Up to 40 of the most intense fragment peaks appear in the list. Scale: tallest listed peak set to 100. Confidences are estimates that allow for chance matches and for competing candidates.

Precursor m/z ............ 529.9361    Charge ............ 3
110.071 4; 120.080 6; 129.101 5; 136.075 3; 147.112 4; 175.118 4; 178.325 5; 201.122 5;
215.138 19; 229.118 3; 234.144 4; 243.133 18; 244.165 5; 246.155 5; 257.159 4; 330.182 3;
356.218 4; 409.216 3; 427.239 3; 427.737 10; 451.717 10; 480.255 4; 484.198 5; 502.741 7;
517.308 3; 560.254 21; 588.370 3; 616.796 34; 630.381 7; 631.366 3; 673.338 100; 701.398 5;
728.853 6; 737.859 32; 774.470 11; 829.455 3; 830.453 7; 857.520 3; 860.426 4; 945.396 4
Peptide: LELLDETDRQEAR, probability 0.99
Modified residues: none | Theoretical neutral mass: 1586.7900 Da | Mass error: -2.2 ppm | Bonds covered: 8 of 12 | Protein match: BY PROTMAP: gi|647395809|emb|CDR37525.1| RHTO0S02e15984g1_1 [Rhodosporidium toruloides] (FGENESH: predicted gene_5.3, A0A0K3CDD7) | Residues: 163-175 | Taxon: Rhodotorula toruloides
Peak identities:
110.071 4 "unassigned"; 120.080 6 "unassigned"; 129.101 5 "unassigned"; 136.075 3 "unassigned"; 147.112 4 "unassigned"; 175.118 4 "y1"; 178.325 5 "unassigned"; 201.122 5 "int. LD-CO";
215.138 19 "a2"; 229.118 3 "int. LD"; 234.144 4 "unassigned"; 243.133 18 "b2"; 244.165 5 "unassigned"; 246.155 5 "y2"; 257.159 4 "unassigned"; 330.182 3 "y5++";
356.218 4 "b3"; 409.216 3 "unassigned"; 427.239 3 "unassigned"; 427.737 10 "unassigned"; 451.717 10 "unassigned"; 480.255 4 "unassigned"; 484.198 5 "unassigned"; 502.741 7 "y8++";
517.308 3 "unassigned"; 560.254 21 "y9++"; 588.370 3 "unassigned"; 616.796 34 "y10++"; 630.381 7 "unassigned"; 631.366 3 "unassigned"; 673.338 100 "y11++"; 701.398 5 "unassigned";
728.853 6 "y12-H2O++"; 737.859 32 "y12++"; 774.470 11 "unassigned"; 829.455 3 "unassigned"; 830.453 7 "unassigned"; 857.520 3 "unassigned"; 860.426 4 "unassigned"; 945.396 4 "unassigned"

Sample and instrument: The study covers Yarrowia lipolytica and Rhodotorula toruloides. Recorded for this sample: strain: IFO0880; material: cells; method: label-free data-dependent acquisition, Orbitrap Fusion Lumos. Cleavage enzyme: trypsin. MS/MS fragmentation: HCD.